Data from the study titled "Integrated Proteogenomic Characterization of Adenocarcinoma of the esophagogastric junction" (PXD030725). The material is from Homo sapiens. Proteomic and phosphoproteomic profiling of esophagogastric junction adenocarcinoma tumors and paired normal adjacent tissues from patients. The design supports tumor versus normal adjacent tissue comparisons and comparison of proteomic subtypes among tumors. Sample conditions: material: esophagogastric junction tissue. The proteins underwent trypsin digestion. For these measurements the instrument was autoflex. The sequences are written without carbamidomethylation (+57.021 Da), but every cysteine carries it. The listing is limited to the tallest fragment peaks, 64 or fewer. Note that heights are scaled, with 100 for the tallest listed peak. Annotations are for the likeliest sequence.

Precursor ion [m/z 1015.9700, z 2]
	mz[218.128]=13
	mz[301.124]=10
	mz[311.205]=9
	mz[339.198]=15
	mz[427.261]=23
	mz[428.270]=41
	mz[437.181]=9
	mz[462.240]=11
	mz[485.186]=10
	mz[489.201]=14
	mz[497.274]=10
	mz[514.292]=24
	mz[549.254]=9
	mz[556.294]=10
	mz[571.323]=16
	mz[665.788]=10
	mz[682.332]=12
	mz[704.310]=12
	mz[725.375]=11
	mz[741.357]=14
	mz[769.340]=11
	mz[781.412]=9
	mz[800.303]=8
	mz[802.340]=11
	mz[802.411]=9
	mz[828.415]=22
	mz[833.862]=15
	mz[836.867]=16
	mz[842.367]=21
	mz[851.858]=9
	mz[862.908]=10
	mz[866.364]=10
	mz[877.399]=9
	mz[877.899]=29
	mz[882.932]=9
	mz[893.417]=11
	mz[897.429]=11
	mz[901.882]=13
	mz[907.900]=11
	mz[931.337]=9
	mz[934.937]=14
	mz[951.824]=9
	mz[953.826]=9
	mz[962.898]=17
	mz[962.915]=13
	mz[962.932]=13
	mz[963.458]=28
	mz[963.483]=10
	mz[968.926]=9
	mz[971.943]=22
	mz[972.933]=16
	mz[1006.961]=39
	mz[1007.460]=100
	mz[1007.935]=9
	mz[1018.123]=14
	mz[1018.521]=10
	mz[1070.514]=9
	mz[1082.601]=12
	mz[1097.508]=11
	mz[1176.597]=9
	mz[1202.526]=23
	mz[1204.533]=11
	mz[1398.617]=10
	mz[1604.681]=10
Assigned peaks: 877.899 [y17++], 437.181 [b3 +YLC], 1202.526 [b11], 665.788 [b12++ +Q], 802.340 [b15++ +EGS], 497.274 [y5-H2O], 842.367 [b16-NH3++], 962.932 [b18-NH3++], 1006.961 [p-H2O++], 1007.460 [p-NH3++], 339.198 [internal PIQ]
Matches: {"YLCGAHSDGQLQEGSPIQA": "possible"}
Neutral mass: 2029.925 Da